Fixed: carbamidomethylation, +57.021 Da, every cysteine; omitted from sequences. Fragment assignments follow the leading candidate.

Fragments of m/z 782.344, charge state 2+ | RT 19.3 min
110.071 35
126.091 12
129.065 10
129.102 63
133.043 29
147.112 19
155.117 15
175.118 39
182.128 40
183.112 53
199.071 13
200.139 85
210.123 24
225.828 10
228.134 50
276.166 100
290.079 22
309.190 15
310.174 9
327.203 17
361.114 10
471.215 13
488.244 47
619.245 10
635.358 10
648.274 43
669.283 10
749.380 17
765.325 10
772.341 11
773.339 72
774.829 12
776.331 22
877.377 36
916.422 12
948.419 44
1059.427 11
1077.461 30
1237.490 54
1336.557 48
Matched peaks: y1 +R = 175.118, y2 +T = 276.166, y4 +PD = 488.244, y5 +C = 648.274, y6 +Q = 776.331, y7 +T = 877.377, y8 +A = 948.419, y9 +E = 1077.461, y10 +C = 1237.490, y10^2+ = 619.245, y11 +V = 1336.557, b2 +QV = 228.134, b3 +V = 327.203, b8 = 916.422, y4-NH3 = 471.215, b2-H2O = 210.123, b3-H2O = 309.190, b3-NH3 = 310.174, b9-NH3 = 1059.427, a2 = 200.139, prec-H2O^2+ = 773.339, internal CE = 290.079, internal CEA = 361.114, imm(C(cam)) = 133.043
Interpretation: QVVCEATQCPDTR (firm)
Monoisotopic mass: 1562.6817 Da; Bond coverage: 10 of 12; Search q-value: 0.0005; Source protein: Importin subunit beta-1 (KPNB1, Q14974); Protein's organism: Homo sapiens; Neutral mass: 1562.673 Da; Specificity: one end was not made by the enzyme

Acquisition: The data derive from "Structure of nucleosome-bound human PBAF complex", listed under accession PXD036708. Origin (species): Homo sapiens. Experimental condition: strain: Expi293F; material: purified recombinant PBAF complex bound to acetylated nucleosome; treatment: DSS cross-linking with ADP-BeF3. The peptides come from proteins digested with trypsin. Fragmentation by HCD; spectra measured on Q Exactive.